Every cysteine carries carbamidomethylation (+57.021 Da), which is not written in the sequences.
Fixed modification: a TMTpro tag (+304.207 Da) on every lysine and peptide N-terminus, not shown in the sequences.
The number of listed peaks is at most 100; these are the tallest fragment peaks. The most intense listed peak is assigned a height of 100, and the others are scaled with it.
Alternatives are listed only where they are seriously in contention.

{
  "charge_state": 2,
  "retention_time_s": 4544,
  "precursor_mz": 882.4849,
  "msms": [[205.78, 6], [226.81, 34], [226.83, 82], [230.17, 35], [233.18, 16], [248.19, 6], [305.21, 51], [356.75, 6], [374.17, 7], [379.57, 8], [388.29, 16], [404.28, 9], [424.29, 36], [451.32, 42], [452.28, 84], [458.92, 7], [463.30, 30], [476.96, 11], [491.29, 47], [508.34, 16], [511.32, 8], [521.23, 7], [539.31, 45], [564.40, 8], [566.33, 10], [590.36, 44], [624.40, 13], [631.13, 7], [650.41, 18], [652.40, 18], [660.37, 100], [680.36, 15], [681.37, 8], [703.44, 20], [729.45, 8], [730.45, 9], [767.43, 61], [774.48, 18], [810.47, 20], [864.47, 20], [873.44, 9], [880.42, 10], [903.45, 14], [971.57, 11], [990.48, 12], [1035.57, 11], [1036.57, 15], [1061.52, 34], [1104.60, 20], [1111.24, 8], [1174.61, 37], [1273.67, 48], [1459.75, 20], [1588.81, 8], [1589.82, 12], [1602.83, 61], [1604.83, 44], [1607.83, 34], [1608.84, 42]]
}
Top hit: WVIASGADGVITDR (confidence 0.99)
Precursor mass error: +0.8 ppm
Matched intensity: 34%
Backbone bonds with an ion: 6 of 13
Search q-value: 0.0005
Protein's organism: Bdellovibrio bacteriovorus
Precursor neutral mass: 1762.955 Da
Residues whose order the peaks leave open: G6-D8, G9-R14
Peak annotations:
m/z 305.21: cleaved tag
m/z 374.17: y3-NH3
m/z 463.30: a1
m/z 491.29: b1
m/z 590.36: b2
m/z 660.37: y6
m/z 703.44: b3
m/z 774.48: b4
m/z 903.45: y9
m/z 971.57: b7-H2O
m/z 990.48: y10
m/z 1061.52: y11
m/z 1104.60: b8
m/z 1174.61: y12
m/z 1273.67: y13

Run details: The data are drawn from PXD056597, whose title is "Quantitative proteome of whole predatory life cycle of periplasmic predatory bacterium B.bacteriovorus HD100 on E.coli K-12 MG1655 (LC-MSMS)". The sample was sourced from Bdellovibrio bacteriovorus HD100. Conditions of this sample: strain: HD100 and K-12 MG1655; material: cell pellet; genotype: wild type; medium: Ca/HEPES buffer. Proteins were cut into peptides with trypsin. Acquisition was done on Orbitrap Fusion Lumos.